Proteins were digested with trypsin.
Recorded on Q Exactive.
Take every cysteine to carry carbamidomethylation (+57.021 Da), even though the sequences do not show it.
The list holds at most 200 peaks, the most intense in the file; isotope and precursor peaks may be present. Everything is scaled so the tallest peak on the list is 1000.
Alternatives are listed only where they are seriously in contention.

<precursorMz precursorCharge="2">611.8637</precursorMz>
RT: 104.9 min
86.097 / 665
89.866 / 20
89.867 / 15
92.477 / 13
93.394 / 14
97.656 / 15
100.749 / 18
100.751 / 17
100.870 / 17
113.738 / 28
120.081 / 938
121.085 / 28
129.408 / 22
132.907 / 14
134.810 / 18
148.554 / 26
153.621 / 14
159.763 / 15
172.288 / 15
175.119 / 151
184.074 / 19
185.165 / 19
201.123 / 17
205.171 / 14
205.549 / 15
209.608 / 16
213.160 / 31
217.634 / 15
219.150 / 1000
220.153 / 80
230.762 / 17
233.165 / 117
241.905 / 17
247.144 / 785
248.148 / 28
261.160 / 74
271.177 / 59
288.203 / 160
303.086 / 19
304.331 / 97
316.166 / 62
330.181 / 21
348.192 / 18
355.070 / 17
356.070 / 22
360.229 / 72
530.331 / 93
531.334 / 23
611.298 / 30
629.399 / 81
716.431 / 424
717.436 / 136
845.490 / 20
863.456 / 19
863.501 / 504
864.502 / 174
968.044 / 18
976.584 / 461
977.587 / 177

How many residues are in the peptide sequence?
It contains 10 residues.

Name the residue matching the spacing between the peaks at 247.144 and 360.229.
The difference is 113.085, which corresponds to leucine or isoleucine (L/I), residue mass 113.084.

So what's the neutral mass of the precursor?
1221.713 Da, from (m/z − 1.00728) × 2.

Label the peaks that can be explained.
[(219.15, "a(2)+"), (120.08, "imm. F"), (247.14, "b(2)+"), (86.10, "imm. L/I"), (863.50, "y(7)+"), (976.58, "y(8)+"), (716.43, "y(6)+"), (977.59, "y(8)+ isotope"), (864.50, "y(7)+ isotope"), (288.20, "y(2)+"), (175.12, "y(1)+"), (717.44, "y(6)+ isotope"), (233.17, "internal IF-CO"), (530.33, "y(4)+"), (629.40, "y(5)+"), (220.15, "a(2)+ isotope"), (261.16, "internal IF"), (360.23, "b(3)+"), (271.18, "y(2)-NH3+"), (213.16, "internal VI"), (248.15, "b(2)+ isotope"), (121.09, "imm. F isotope"), (531.33, "y(4)+ isotope"), (330.18, "internal IFS-H2O"), (845.49, "y(7)-H2O+"), (185.17, "internal VI-CO"), (348.19, "internal IFS")]

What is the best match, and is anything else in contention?
FVIFSVLELR
Probability correct: 99%

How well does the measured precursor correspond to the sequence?
+0.6 ppm, based on a calculated m/z of 611.8633.